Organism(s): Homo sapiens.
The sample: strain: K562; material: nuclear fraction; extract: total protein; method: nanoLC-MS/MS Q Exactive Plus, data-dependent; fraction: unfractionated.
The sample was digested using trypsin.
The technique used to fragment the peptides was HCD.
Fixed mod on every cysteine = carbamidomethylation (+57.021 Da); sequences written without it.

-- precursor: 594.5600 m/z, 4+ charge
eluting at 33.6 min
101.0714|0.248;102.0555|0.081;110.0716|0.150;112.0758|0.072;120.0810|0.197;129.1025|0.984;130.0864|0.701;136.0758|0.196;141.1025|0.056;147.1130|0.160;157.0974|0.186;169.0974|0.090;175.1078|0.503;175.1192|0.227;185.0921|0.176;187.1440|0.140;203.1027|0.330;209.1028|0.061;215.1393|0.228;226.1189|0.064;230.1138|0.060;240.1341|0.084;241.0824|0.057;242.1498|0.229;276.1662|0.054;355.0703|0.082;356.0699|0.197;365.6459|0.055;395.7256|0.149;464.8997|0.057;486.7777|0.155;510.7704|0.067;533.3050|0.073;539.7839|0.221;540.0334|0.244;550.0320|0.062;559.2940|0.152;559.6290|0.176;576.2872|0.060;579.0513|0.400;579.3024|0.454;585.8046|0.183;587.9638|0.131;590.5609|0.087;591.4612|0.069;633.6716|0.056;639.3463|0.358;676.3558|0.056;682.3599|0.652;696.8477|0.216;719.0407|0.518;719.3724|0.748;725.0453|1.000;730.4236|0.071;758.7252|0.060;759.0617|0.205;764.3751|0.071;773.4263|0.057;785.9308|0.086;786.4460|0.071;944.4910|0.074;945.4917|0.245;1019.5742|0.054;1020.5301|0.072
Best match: TTQEEQLRQQITEKEEKTR
Confidence in the match: 0.99
Modified residues: none
Calculated mass: 2374.2088 Da
Precursor error: +0.9 ppm
Share of listed intensity explained: 31%
Bonds covered: 10 of 18
Neutral mass: 2374.211 Da
Identified fragments: y1 175.1192, y2 276.1662, y4 533.3050, y6^2+ 395.7256, y8 1020.5301, y8^2+ 510.7704, y12^2+ 773.4263, y15^3+ 639.3463, y16^3+ 682.3599, y17^3+ 725.0453, y18^3+ 758.7252, b2 203.1027, b2-H2O 185.0921, a2 175.1078, imm. Q 101.0714, imm. E 102.0555